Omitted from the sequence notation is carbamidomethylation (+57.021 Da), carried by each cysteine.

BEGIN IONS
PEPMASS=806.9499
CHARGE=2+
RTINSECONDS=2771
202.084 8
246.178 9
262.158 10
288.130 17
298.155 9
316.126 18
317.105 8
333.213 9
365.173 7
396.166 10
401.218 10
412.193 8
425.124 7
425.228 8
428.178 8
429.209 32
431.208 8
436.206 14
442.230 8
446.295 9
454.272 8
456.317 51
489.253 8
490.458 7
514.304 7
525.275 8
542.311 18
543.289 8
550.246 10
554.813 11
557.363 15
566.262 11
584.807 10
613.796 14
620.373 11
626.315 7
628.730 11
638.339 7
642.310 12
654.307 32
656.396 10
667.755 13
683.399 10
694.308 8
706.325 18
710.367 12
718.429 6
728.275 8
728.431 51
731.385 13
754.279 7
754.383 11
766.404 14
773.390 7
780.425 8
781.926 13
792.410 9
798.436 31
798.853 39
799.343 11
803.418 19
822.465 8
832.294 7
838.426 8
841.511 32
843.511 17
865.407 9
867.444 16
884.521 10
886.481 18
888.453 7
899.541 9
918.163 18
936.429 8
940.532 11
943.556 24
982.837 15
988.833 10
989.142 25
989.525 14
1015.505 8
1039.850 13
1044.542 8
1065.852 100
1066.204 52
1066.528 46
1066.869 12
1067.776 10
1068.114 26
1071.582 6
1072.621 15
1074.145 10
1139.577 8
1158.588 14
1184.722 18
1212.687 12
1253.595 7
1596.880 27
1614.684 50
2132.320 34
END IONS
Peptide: SNNILETIGNTPLVK
Confidence: firm
Mods: none; Molecular formula: C70H121N19O24; Calculated monoisotopic mass: 1611.8832 Da; Mass error: +1.3 ppm; Share of listed intensity explained: 22%; Cleavages seen: 8 of 14; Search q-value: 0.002; Specificity: one end was not made by the enzyme
Peak labels:
202.08 → b(2)
246.18 → y(2)
288.13 → a(3)
316.13 → b(3)
429.21 → b(4)
456.32 → y(4)
525.28 → b(5)-NH3
557.36 → y(5)
654.31 → b(6)-NH3
728.43 → y(7)
754.38 → b(7)-H2O
798.44 → precursor-NH3++
841.51 → y(8)
867.44 → b(8)-H2O
1139.58 → b(11)-H2O

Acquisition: Source species: Flavobacterium johnsoniae. Digest: trypsin. Instrument used: timsTOF Pro.